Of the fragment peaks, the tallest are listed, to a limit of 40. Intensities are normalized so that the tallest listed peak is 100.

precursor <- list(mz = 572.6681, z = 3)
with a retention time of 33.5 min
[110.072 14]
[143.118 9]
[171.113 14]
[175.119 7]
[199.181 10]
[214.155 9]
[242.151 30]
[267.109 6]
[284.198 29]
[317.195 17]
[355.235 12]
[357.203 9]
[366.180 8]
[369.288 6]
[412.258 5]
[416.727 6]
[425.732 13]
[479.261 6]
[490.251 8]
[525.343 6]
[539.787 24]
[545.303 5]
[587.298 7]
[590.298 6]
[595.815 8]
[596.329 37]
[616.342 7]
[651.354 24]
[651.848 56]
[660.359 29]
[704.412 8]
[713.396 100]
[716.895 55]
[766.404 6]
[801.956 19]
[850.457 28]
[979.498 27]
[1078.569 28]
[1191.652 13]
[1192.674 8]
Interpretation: LGIIQIVEHPALDAAR [99%]
PTMs: none | Elemental formula: C77H130N22O22 | Mass error: +5.5 ppm | Matched intensity: 92% | Bonds covered: 13 of 15 | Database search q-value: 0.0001 | Measured neutral mass: 1714.982 Da
Annotated peaks: y1 = 175.119; y3 = 317.195; y5 = 545.303; y6 = 616.342; y7 = 713.396; y7++ = 357.203; y8 = 850.457; y8++ = 425.732; y9 = 979.498; y9++ = 490.251; y10 = 1078.569; y10++ = 539.787; y11 = 1191.652; y11++ = 596.329; y12++ = 660.359; y13++ = 716.895; y15++ = 801.956; b2 = 171.113; b3 = 284.198; b5 = 525.343; y8-H2O++ = 416.727; y12-H2O++ = 651.354; y12-NH3++ = 651.848; a2 = 143.118; IQ-CO internal = 214.155; IQ internal = 242.151; EH internal = 267.109; IIQ internal = 355.235; VEH internal = 366.180; GIIQ internal = 412.258; IVEH internal = 479.261; immonium H = 110.072

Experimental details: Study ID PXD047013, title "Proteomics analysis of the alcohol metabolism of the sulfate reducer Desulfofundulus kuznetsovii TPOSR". Species of origin: Desulfofundulus sp. TPOSR. Experimental condition: strain: TPOSR (DSM 110707); genome: GCF_011393055.1; material: cells; treatment: lactate (20 mM) as electron donor; time: mid-exponential phase. Digestion was done with trypsin. Instrument: Orbitrap Exploris 480, HCD.